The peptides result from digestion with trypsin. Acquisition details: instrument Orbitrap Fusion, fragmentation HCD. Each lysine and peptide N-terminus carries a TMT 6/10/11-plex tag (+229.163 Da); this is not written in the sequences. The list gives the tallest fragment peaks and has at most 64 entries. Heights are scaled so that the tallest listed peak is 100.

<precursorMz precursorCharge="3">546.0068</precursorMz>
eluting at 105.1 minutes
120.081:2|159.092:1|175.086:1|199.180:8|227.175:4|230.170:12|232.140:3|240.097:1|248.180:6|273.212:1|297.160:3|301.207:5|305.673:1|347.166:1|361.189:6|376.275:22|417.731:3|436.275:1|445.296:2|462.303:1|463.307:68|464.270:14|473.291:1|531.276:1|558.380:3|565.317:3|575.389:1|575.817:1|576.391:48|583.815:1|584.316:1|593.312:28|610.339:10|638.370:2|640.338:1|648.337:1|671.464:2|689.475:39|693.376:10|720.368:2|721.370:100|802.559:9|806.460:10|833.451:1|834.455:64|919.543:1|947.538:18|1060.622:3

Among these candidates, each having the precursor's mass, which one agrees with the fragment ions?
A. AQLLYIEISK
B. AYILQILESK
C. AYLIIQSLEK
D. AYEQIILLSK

Answer D: AYEQIILLSK. Matched b and y ions stand at 5 for A, 4 for B, 3 for C and 12 for D.

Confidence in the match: 99%
What each peak is: internal-II-CO (199.180); internal-II (227.175); cleaved tag (230.170); a1 (273.212); b1 (301.207); y1 (376.275); a2 (436.275); y2-H2O (445.296); y2 (463.307); b2 (464.270); y3-H2O (558.380); a3 (565.317); y3 (576.391); b3 (593.312); y4-H2O (671.464); y4 (689.475); a4 (693.376); b4 (721.370); y5 (802.559); a5 (806.460); b5 (834.455); a6 (919.543); b6 (947.538); b7 (1060.622)